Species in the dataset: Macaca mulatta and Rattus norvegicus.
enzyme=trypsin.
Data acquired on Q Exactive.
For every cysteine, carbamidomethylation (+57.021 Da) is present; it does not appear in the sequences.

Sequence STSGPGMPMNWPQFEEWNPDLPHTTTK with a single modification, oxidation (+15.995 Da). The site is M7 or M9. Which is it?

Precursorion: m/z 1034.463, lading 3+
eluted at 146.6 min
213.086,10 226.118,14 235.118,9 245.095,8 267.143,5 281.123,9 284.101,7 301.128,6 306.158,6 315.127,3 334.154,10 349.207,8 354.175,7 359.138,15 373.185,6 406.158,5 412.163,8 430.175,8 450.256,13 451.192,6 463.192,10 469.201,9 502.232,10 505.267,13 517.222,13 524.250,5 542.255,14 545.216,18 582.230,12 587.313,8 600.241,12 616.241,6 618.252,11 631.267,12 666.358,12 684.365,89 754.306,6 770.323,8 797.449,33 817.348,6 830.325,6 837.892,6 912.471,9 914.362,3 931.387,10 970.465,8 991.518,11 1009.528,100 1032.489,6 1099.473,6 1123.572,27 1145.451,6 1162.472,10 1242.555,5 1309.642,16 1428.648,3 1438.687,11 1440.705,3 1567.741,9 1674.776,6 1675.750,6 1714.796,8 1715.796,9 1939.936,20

There is a fit between b7 at 618.252 and y20^2 at 1242.555 and M9, and none between b7 at 618.252 and y20^2 at 1242.555 and M7. The site is M9: STSGPGMPM[+15.9949]NWPQFEEWNPDLPHTTTK.

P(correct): 98%
Annotated peaks: 213.086 internal PD; 226.118 internal PQ; 235.118 internal PH; 245.095 internal PM[+15.9949]; 301.128 internal NW; 315.127 b4-H2O; 349.207 y3; 359.138 internal PM[+15.9949]N; 373.185 internal PQF; 406.158 internal FEE; 450.256 y4; 469.201 b6-H2O; 505.267 y9^2; 545.216 internal PM[+15.9949]NW; 587.313 y5; 600.241 b7-H2O; 618.252 b7; 631.267 internal PQFEE; 666.358 y6-H2O; 684.365 y6; 770.323 internal PM[+15.9949]NWPQ; 797.449 y7; 817.348 internal PQFEEW; 912.471 y8; 970.465 y16^2; 991.518 y9-H2O; 1009.528 y9; 1123.572 y10; 1145.451 b11-NH3; 1162.472 b11; 1242.555 y20^2; 1309.642 y11; 1438.687 y12; 1567.741 y13; 1714.796 y14; 1715.796 y14 13C; 1939.936 y16